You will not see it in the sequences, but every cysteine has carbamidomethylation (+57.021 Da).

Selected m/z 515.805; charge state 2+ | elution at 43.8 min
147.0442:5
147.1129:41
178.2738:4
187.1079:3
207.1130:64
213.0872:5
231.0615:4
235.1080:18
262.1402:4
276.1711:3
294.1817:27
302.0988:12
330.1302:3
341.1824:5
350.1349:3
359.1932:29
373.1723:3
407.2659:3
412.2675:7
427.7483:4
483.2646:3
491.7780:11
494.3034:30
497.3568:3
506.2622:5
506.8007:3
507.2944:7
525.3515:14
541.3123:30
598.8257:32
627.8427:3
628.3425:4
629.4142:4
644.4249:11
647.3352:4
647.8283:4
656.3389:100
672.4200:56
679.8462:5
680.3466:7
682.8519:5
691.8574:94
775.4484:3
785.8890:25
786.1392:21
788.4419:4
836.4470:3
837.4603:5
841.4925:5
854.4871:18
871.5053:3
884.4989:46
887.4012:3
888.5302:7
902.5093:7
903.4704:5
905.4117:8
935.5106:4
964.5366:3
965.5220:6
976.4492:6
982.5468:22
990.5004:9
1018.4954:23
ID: (+43.01)-VLRIFPDK, 85%; else other, 15%
Chemical formula: C48H79N13O12
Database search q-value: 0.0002
Neutral mass: 1029.595 Da
Order not shown by the fragments: none
Assigned peaks: 672.4200 = b5; 884.4989 = b7; 147.1129 = y1; 359.1932 = y3; 525.3515 = b4; 644.4249 = a5; 412.2675 = b3; 888.5302 = y7; 507.2944 = prec-NH3 2+; 341.1824 = y3-H2O; 506.2622 = y4; 262.1402 = y2; 497.3568 = a4; 506.8007 = prec-H2O 2+; 871.5053 = y7-NH3; 775.4484 = y6

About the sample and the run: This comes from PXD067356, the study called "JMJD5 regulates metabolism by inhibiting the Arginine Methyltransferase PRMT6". Species in the dataset: Homo sapiens and Mus musculus. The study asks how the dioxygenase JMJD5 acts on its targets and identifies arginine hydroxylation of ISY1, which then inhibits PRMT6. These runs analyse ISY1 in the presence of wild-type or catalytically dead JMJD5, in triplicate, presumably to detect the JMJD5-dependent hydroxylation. The enzyme used for digestion was trypsin. The instrument was Orbitrap Fusion Lumos, and the fragmentation method was HCD.